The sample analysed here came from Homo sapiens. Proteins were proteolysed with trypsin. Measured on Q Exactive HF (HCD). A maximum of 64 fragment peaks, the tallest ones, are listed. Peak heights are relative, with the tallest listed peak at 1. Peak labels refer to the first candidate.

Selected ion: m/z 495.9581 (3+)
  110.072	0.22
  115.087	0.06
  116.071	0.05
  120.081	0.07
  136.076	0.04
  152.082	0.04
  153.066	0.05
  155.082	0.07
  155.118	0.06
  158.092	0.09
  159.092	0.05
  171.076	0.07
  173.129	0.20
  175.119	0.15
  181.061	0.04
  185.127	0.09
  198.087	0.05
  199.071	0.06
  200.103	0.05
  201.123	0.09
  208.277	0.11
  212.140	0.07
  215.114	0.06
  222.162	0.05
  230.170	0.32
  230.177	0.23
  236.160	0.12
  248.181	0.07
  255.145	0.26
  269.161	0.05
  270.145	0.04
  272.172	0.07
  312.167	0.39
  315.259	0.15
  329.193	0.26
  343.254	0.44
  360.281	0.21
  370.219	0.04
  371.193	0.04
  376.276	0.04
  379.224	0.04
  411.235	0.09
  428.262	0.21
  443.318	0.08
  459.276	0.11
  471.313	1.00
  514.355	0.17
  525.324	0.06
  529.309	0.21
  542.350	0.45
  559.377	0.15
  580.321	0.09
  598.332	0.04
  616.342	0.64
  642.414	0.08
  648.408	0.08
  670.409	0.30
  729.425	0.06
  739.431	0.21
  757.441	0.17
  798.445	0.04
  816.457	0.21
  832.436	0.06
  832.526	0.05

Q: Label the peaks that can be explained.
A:
175.119 y1
272.172 y2
329.193 y3
428.262 y4
529.309 y5
616.342 y6
729.425 y7
816.457 y8
343.254 b1
471.313 b2
542.350 b3
670.409 b4
757.441 b5
158.092 y1-NH3
255.145 y2-NH3
312.167 y3-NH3
411.235 y4-NH3
598.332 y6-H2O
798.445 y8-H2O
525.324 b3-NH3
739.431 b5-H2O
315.259 a1
443.318 a2
514.355 a3
642.414 a4
155.082 GP internal
173.129 SL-CO internal
200.103 QA internal
201.123 SL internal
230.170 cleaved tag

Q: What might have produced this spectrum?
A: [TMT6plex]-LQAQSLSTVGPR (confidence 99%)